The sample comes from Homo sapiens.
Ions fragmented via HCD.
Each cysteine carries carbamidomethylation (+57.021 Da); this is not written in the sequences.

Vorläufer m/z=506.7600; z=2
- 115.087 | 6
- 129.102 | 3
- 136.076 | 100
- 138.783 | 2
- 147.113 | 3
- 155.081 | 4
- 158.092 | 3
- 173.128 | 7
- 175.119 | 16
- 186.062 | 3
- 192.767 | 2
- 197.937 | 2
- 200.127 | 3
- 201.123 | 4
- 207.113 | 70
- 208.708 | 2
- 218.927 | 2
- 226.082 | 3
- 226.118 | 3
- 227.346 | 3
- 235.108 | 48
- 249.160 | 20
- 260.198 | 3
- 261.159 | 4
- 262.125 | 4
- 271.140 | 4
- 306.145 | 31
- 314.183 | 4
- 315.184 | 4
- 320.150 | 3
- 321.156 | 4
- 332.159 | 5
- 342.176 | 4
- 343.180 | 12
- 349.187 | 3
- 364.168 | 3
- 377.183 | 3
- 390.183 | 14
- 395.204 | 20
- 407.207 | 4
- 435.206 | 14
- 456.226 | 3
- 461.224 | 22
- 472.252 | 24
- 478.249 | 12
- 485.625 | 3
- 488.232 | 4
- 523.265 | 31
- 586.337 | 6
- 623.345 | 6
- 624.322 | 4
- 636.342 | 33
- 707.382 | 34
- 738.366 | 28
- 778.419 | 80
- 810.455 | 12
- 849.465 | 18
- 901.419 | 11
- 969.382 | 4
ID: YAAALQGYR (90%)
Modified residues: none
Chemical formula: C46H69N13O13
Theoretical neutral mass: 1011.5138 Da
Bonds covered: 7 of 8
Protein's organism: Homo sapiens
Observed mass: 1011.505 Da
Residues whose order the peaks leave open: G7-Y8
Marked peaks: 175.119 = y1; 395.204 = y3; 523.265 = y4; 636.342 = y5; 707.382 = y6; 778.419 = y7; 849.465 = y8; 235.108 = b2; 306.145 = b3; 377.183 = b4; 158.092 = y1-NH3; 321.156 = y2-NH3; 472.252 = b5-H2O; 207.113 = a2; 349.187 = a4; 136.076 = Y immonium